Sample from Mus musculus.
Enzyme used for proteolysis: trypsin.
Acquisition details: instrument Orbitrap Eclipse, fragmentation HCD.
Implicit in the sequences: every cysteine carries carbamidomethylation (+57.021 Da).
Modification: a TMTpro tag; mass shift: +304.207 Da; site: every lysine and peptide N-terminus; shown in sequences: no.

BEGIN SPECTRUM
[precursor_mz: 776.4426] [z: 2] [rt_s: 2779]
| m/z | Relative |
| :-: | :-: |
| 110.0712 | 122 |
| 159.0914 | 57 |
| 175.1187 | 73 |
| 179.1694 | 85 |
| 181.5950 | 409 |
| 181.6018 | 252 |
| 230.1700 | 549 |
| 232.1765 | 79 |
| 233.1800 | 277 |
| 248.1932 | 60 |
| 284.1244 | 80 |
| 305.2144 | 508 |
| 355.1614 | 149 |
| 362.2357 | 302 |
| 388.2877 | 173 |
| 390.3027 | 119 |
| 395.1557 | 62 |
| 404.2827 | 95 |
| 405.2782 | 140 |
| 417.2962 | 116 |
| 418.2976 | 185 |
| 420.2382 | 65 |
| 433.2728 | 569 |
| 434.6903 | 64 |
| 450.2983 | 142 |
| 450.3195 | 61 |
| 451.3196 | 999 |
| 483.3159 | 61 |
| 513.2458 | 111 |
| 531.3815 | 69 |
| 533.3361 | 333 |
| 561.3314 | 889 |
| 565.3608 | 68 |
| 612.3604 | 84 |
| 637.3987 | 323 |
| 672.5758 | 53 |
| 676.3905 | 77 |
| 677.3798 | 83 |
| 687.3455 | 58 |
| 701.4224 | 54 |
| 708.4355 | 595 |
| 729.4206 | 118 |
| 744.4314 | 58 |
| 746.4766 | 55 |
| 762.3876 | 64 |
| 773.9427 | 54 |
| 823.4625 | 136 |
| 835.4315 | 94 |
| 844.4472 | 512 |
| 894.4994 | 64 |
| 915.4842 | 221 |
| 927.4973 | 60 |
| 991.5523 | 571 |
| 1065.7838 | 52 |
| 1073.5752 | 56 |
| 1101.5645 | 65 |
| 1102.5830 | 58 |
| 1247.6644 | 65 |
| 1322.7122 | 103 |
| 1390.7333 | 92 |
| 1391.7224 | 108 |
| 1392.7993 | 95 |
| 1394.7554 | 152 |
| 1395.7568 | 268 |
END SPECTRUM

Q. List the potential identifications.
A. GAQPADAWK (near certain)

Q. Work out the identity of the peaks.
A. 159.09 immonium W, 284.12 internal PAD, 305.21 cleaved tag, 355.16 internal PADA, 362.24 b1, 405.28 a2, 433.27 b2, 451.32 y1, 533.34 a3, 561.33 b3, 637.40 y2, 701.42 a5, 708.44 y3, 729.42 b5, 823.46 y4, 844.45 b6, 894.50 y5, 915.48 b7, 991.55 y6, 1073.58 a8, 1101.56 b8, 1102.58 y7-NH3

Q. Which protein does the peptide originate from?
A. GTP cyclohydrolase 1 (Gch1, Q05915), residues 37 to 45.

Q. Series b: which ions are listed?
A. b1, b2, b3, b5, b6, b7 and b8.